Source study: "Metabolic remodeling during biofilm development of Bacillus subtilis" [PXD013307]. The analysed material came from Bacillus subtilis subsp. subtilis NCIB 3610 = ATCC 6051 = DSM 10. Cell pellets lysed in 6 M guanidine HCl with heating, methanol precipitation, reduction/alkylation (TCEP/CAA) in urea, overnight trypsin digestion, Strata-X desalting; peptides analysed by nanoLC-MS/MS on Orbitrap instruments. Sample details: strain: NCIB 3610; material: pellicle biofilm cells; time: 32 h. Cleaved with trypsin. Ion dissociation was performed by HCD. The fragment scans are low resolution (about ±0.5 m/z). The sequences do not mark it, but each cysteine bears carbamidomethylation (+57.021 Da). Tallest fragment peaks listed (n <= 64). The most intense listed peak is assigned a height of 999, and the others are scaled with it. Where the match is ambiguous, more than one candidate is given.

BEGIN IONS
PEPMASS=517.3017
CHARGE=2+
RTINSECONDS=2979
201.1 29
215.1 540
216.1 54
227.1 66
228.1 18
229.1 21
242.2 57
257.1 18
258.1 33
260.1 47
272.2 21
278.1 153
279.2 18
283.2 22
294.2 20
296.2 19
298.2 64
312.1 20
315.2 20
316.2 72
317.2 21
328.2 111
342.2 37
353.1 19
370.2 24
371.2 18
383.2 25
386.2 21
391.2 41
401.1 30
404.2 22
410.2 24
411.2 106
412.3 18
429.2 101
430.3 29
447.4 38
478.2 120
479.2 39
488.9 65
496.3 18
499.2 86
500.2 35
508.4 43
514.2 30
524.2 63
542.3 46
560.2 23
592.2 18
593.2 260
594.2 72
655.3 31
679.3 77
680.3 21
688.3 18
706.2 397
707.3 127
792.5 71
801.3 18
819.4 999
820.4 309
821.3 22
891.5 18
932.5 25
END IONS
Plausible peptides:
1) TLLIDSIMK | 0.99
Mods: none
Monoisotopic mass: 1032.5889 Da
Share of listed intensity explained: 65%
Bond coverage: 7 of 8
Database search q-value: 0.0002
From protein: Uncharacterized metallophosphoesterase-like protein YydB (yydB, Q45600)
Location: 94-102
Species: Bacillus subtilis
Residues whose order the peaks leave open: M8-K9
Assigned peaks:
* 819.4 = y7
* 215.1 = b2
* 706.2 = y6
* 820.4 = y7+i
* 593.2 = y5
* 278.1 = y2
* 707.3 = y6+i
* 478.2 = y4
* 328.2 = b3
* 594.2 = y5+i
* 260.1 = y2-18
* 391.2 = y3
* 479.2 = y4+i
* 932.5 = y8
* 410.2 = y7(2+)
* 688.3 = y6-18